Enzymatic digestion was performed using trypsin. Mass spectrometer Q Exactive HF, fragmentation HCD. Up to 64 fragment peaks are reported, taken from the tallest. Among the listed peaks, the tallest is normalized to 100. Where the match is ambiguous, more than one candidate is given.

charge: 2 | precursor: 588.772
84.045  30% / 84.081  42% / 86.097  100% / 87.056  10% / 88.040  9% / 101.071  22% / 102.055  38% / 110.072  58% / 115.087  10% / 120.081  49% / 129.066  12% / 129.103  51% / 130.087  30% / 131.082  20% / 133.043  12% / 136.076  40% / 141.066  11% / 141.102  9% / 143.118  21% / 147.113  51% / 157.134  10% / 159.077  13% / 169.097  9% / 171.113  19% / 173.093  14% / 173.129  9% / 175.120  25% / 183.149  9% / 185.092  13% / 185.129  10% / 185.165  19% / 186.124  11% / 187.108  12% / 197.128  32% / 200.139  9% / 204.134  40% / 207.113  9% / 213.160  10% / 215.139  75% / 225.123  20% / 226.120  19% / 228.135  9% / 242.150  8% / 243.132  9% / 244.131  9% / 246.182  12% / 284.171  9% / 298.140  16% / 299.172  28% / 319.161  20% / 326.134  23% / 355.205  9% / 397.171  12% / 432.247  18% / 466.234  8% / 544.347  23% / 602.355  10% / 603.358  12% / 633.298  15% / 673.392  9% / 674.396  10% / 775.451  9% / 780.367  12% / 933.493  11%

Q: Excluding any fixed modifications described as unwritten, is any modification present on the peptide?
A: Yes, list cyclisation to pyroglutamate on the N-terminus.

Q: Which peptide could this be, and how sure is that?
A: (-17.03)-QDVAFYDAHK
Match confidence: high

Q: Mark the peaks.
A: 84.045: a1; 84.081: K-17 immonium; 88.040: D immonium; 101.071: Q immonium; 110.072: H immonium; 120.081: F immonium; 129.103: y1-18; 130.087: y1-17; 136.076: Y immonium; 147.113: y1; 284.171: y2; 298.140: a3; 326.134: b3; 355.205: y3; 397.171: b4; 633.298: y5; 780.367: y6

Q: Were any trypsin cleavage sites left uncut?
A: No missed sites.

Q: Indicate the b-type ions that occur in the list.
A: b3 and b4.

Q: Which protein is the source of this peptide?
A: ABC-type antigen peptide transporter (haf-4, Q9TZD9, Caenorhabditis elegans), residues 266 to 275.